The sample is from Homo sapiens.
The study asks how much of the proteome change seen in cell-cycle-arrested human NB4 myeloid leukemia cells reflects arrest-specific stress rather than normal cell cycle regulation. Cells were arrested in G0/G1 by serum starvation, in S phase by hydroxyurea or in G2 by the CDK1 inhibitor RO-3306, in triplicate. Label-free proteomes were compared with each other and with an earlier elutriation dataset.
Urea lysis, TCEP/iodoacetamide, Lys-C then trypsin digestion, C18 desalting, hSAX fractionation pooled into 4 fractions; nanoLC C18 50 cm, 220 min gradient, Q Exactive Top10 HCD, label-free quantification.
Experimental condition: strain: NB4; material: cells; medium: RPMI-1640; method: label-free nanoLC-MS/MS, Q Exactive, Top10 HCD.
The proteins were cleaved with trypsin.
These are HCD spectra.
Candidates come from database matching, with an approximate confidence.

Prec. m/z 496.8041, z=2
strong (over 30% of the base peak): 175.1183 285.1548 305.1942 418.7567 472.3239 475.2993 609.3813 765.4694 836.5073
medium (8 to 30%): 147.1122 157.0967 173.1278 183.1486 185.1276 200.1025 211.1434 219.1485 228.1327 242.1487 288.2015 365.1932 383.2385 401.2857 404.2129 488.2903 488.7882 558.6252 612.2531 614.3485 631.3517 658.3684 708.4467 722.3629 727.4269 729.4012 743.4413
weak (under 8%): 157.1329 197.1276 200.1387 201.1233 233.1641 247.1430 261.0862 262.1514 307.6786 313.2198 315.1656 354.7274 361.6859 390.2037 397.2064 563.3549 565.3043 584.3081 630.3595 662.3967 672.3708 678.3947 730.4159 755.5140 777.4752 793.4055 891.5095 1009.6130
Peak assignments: 175.12 [y1+], 288.20 [y2+], 401.29 [y3+], 472.32 [y4+], 609.38 [y5+], 305.19 [y5++], 708.45 [y6+], 354.73 [y6++], 765.47 [y7+], 383.24 [y7++], 836.51 [y8+], 418.76 [y8++], 157.10 [b1+], 228.13 [b2+], 285.15 [b3+], 200.14 [a2+], 488.29 [precursor-NH3++], 157.13 [internal-AL-CO], 185.13 [internal-AL], 365.19 [internal-AGVH], 488.79 [precursor-NH3++ isotope]
Shortlist:
* (carb)-LAGVHALLR (firm)
Mods: carbamylation on the N-terminus; Elemental formula: C44H77N15O11; Precursor error: +1.0 ppm; Matched intensity: 60%; Bond coverage: 8 of 8; Protein match: Vacuolar protein sorting-associated protein 51 homolog (VPS51, Q9UID3); Residues: 167-175; Organism: Homo sapiens; Neutral mass: 991.594 Da